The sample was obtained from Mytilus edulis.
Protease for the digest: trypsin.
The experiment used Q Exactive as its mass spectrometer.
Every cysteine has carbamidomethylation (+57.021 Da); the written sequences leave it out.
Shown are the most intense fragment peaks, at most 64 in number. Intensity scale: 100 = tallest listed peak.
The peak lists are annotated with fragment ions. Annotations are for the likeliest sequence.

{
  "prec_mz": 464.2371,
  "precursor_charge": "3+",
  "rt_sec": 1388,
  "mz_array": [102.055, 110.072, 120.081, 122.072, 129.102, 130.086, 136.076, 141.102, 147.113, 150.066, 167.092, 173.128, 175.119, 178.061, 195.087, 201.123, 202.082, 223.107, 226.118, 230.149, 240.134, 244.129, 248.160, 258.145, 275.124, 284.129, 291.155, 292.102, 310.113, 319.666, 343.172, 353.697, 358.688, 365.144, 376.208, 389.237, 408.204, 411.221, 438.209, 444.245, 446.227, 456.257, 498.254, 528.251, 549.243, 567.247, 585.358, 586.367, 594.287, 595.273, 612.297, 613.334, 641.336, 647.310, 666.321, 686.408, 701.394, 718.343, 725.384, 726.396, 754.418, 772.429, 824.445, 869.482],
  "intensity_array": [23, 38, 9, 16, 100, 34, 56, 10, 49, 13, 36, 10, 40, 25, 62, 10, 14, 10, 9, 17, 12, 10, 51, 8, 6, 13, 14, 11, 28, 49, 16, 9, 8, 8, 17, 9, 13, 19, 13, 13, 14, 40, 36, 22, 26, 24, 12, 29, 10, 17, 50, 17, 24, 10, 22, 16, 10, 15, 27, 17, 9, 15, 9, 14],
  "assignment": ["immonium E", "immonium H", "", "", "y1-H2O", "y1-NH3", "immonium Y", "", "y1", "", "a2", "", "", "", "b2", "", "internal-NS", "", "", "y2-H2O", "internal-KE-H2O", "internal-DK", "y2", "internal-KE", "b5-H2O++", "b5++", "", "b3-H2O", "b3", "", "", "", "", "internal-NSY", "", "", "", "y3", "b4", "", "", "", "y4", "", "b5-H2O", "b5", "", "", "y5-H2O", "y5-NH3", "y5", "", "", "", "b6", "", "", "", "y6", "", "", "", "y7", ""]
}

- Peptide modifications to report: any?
  No modification to report.

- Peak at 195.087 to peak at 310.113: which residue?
  A gap of 115.026 fits aspartate (D), residue mass 115.027.

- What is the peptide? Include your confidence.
  GHDKEVLNSYTK
Conf.: confident, 99%
Probable second peptide in the scan: RADANILR, 2+, precursor 464.77. Ions: 175.119 (y1), 343.172 (b3), 528.251 (b5), 586.367 (y5), 641.336 (b6), 701.394 (y6), 754.418 (b7), 772.429 (y7)